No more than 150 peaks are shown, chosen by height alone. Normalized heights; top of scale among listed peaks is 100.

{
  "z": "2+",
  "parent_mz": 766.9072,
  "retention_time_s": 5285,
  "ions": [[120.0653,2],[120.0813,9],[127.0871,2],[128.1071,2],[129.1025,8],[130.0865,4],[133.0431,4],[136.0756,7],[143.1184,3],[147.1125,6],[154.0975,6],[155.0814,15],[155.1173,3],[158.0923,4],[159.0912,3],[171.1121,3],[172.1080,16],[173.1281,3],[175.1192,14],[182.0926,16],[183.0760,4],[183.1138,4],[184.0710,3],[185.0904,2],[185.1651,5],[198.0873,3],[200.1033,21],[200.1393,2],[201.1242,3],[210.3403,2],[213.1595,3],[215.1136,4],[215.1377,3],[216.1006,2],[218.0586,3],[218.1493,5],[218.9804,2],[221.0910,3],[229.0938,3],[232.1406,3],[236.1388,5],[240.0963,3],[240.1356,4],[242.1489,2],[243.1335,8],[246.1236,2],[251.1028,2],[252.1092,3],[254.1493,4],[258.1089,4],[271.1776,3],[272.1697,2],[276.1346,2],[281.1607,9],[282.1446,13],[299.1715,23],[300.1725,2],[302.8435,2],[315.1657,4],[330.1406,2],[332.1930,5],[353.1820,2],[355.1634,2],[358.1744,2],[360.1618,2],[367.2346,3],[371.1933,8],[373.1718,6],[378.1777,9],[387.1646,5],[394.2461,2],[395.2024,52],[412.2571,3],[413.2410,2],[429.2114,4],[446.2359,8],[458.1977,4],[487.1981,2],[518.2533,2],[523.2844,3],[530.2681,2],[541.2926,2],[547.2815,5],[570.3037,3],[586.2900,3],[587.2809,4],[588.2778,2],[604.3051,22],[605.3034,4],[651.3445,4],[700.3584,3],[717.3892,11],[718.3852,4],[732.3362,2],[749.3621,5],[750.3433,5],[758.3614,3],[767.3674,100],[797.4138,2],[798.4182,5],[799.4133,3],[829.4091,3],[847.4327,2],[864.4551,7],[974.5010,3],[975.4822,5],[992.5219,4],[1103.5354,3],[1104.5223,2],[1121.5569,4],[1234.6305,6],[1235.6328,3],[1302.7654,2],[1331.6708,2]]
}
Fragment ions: 147.11 y1, 218.15 y2, 332.19 y3, 446.24 y4, 547.28 y5, 604.31 y6, 717.39 y7, 864.46 y8, 992.52 y9, 1121.56 y10, 1234.63 y11, 200.10 b2, 299.17 b3, 412.26 b4, 541.29 b5, 129.10 y1-H2O, 130.09 y1-NH3, 200.14 y2-H2O, 201.12 y2-NH3, 315.17 y3-NH3, 429.21 y4-NH3, 586.29 y6-H2O, 587.28 y6-NH3, 700.36 y7-NH3, 847.43 y8-NH3, 974.50 y9-H2O, 975.48 y9-NH3, 1103.54 y10-H2O, 1104.52 y10-NH3, 182.09 b2-H2O, 183.08 b2-NH3, 281.16 b3-H2O, 282.14 b3-NH3, 394.25 b4-H2O, 523.28 b5-H2O, 651.34 b6-H2O, 798.42 b7-H2O, 172.11 a2, 271.18 a3, 143.12 int(AV-CO), 171.11 int(AV), 185.17 int(VL-CO), 213.16 int(VL), 215.14 int(LE-CO), 229.09 int(NN), 240.10 int(EQ-H2O), 243.13 int(LE), 258.11 int(EQ), 276.13 int(QF), 330.14 int(TNN), 353.18 int(LEQ-H2O), 371.19 int(LEQ), 387.16 int(GTNN), 413.24 int(AVLE), 120.08 immonium F, 300.17 b3 M+1, 605.30 y6 M+1, 1235.63 y11 M+1
Proposed peptide: QAVLEQFLGTNNAK
Confidence: 0.99
Not ruled out: n/a
PTMs: none | Molecular formula: C67H109N19O22 | Error: +0.3 ppm | From protein: Pantothenate kinase (coaA, B4F1H9) | Protein positions: 72-85 | Neutral mass: 1531.800 Da | Order not shown by the fragments: Q1-A2

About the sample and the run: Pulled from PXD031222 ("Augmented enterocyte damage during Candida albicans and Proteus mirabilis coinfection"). The study covers Candida albicans and Proteus mirabilis HI4320. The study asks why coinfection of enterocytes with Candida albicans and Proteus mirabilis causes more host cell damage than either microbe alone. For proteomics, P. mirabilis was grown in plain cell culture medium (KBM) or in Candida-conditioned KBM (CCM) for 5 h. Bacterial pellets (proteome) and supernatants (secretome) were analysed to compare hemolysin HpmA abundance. Conditions of this sample: strain: HI4320; medium: KBM cell culture medium; treatment: none (unconditioned medium); time: 5 h. The sample was digested using trypsin. Note that the instrument was Q Exactive HF.